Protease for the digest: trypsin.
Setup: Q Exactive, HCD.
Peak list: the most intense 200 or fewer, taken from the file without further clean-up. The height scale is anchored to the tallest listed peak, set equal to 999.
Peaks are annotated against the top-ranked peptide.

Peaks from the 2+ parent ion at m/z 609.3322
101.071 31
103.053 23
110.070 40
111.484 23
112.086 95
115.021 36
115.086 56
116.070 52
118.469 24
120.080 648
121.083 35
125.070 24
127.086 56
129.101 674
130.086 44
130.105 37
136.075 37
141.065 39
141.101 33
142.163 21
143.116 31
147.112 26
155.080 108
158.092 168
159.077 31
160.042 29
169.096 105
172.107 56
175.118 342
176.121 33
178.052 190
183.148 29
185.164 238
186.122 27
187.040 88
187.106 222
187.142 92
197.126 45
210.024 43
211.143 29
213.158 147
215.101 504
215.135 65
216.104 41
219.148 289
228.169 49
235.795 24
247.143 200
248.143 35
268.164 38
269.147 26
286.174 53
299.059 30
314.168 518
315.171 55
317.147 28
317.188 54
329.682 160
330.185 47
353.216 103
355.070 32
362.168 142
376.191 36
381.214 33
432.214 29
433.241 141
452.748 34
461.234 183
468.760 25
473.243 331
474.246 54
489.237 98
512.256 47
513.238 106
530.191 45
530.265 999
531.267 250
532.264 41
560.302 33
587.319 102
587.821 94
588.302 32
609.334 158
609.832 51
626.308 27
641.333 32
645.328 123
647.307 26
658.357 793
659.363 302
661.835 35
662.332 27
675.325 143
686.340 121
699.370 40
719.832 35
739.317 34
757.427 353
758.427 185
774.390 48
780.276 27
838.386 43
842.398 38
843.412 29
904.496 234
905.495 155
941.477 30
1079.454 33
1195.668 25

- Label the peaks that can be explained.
  175.118 y(1) +R, 376.191 y(4) +GSG, 473.243 y(5) +P, 530.265 y(6) +G, 658.357 y(7) +K, 329.682 y(7)(2+), 757.427 y(8) +V, 904.496 y(9) +F, 452.748 y(9)(2+), 215.101 b(2) +VD, 314.168 b(3) +V, 461.234 b(4) +F, 560.302 b(5) +V, 158.092 y(1)-NH3, 512.256 y(6)-H2O, 513.238 y(6)-NH3, 641.333 y(7)-NH3, 187.106 a(2), 286.174 a(3), 433.241 a(4), 609.334 precursor(2+), 127.086 int GP-CO, 155.080 int GP, 186.122 int KG, 219.148 int VF-CO, 228.169 int VK, 247.143 int VF, 362.168 int DVF, 112.086 imm R-NH3, 120.080 imm F, 121.083 imm F+i, 176.121 y(1)+i, 216.104 b(2)+i, 315.171 b(3)+i, 330.185 y(7)(2+)+i, 474.246 y(5)+i, 531.267 y(6)+i, 609.832 precursor(2+)+i, 659.363 y(7)+i, 758.427 y(8)+i, 905.495 y(9)+i

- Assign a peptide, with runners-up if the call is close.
  1) VDVFVKGPGSGR (confidence 99%)

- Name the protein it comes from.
  Small ribosomal subunit protein uS11 (rpsK, P72403), residues 87 to 98.

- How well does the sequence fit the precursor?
  The m/z should be 609.3355 in theory, so the error is -5.4 ppm.

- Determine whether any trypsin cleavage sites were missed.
  Yes; the enzyme missed 1, after K6.